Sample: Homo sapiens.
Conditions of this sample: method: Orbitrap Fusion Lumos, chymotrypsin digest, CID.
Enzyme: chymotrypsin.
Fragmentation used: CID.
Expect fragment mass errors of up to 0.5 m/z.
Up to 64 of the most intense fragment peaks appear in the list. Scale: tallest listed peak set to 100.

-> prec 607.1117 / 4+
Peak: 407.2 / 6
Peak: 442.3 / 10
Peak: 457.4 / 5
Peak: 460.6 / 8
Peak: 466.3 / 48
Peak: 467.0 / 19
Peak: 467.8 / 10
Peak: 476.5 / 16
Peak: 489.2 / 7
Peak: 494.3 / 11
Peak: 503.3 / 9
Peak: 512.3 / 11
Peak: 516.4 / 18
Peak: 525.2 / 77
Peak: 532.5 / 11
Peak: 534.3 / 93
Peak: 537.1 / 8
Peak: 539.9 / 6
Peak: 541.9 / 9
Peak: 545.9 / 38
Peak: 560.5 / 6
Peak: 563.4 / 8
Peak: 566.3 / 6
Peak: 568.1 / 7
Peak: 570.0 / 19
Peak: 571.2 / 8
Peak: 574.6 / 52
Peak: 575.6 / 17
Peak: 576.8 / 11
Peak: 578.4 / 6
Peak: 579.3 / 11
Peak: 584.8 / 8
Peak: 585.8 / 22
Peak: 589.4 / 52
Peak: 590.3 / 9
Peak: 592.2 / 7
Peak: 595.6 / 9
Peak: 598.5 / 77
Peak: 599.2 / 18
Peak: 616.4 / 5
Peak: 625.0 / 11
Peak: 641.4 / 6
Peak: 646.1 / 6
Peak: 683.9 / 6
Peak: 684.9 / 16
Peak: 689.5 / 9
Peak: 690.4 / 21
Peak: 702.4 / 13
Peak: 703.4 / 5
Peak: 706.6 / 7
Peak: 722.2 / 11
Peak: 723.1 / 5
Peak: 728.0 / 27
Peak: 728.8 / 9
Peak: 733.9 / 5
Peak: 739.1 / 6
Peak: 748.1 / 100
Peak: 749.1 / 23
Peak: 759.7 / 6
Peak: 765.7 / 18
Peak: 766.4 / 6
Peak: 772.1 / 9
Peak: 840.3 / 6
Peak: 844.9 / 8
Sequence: MDKKLPGIIGRIGDTKSEIKIL (99%)
Mods: none | Chemical formula: C108H193N29O31S | Monoisotopic mass: 2424.4138 Da | Error: +1.6 ppm | Explained intensity: 21% | Organism: Homo sapiens
Peak assignments:
  442.3 b8++
  466.3 y8++
  503.3 b4
  616.4 b5
  690.4 b13++
  702.4 y6
  703.4 y6 iso1
  748.1 b14++
  765.7 y21+++ or b21+++
  772.1 y14++